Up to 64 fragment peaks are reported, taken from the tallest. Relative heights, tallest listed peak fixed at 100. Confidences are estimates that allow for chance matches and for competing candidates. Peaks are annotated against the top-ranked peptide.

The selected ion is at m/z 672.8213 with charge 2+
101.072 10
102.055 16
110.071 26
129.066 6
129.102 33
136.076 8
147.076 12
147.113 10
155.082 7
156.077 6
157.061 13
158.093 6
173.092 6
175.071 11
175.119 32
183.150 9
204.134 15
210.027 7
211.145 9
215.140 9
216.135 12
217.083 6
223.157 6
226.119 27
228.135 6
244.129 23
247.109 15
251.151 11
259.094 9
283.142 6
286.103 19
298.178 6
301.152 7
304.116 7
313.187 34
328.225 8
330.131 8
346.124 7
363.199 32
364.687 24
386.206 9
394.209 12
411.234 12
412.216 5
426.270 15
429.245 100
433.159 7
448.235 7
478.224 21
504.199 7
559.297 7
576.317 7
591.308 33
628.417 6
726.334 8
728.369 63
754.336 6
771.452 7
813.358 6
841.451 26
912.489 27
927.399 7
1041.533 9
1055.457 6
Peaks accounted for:
  102.055 immonium E
  110.071 immonium H
  147.076 a2
  157.061 b2-H2O
  158.093 y1-NH3
  175.071 b2
  175.119 y1
  217.083 internal SE
  223.157 internal LH-CO
  251.151 internal LH
  259.094 internal EE
  286.103 b3-H2O
  304.116 b3
  330.131 internal EEA
  346.124 internal SEE
  363.199 y3
  364.687 y6++
  433.159 b4
  448.235 y8-NH3++
  478.224 y4
  504.199 b5
  591.308 y5
  728.369 y6
  754.336 b7
  841.451 y7
  912.489 y8
  1041.533 y9
Assignment: SSEEALHLDSTR
Estimated confidence: 0.99
Modifications: none
Elemental formula: C54H89N17O23
Precursor mass error: -2.7 ppm
Intensity explained: 48%
Backbone bonds with an ion: 9 of 11
From protein: Karyopherin Kap123 (NCU05650, Q7S610)
Protein positions: 570-581
Measured neutral mass: 1343.628 Da

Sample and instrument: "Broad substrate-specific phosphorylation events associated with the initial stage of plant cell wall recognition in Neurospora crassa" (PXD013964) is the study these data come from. The specimen is from Neurospora crassa. Sample details: strain: FGSC 2489; genotype: wild type; medium: Vogel's salts, pre-grown on 2% sucrose; treatment: glucomannodextrins; dose: 2 mM; time: 2 minute. Proteolysis: trypsin. Data were collected on Q Exactive.